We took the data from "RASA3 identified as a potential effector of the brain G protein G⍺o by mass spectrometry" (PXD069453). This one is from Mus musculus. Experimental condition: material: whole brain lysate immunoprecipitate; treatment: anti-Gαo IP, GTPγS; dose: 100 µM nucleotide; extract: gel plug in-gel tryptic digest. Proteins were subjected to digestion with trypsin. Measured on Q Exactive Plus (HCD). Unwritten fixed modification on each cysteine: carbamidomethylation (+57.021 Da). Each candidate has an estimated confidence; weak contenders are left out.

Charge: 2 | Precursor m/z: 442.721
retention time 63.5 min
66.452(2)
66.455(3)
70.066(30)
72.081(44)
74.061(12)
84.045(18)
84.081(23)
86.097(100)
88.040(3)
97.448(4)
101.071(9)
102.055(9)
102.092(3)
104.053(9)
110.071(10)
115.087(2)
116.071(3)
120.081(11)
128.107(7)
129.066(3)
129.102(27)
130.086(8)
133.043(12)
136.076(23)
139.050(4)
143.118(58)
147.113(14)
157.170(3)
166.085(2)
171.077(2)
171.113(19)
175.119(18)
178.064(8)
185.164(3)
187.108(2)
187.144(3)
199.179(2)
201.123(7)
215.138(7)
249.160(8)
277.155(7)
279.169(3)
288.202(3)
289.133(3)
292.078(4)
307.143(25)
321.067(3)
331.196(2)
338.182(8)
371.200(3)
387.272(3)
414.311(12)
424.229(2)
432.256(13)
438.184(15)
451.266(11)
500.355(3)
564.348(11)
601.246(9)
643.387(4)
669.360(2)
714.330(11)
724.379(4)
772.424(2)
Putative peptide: AVLYMCK (confidence 99%)
Molecular formula: C39H65N9O10S2
Calculated monoisotopic mass: 883.4296 Da
Cleavages seen: 5 of 6
Observed mass: 883.427 Da
Order not shown by the fragments: A1-V2
Marked peaks: Imm-V 72.081 | Imm-K-NH3 84.081 | Imm-L/I 86.097 | Imm-M 104.053 | y1-H2O 129.102 | y1-NH3 130.086 | Imm-C(cam) 133.043 | Imm-Y 136.076 | a2 143.118 | y1 147.113 | b2 171.113 | internal LY-CO 249.160 | internal LY 277.155 | y2-H2O 289.133 | internal MC 292.078 | y2 307.143 | y3 438.184 | y4 601.246 | y5 714.330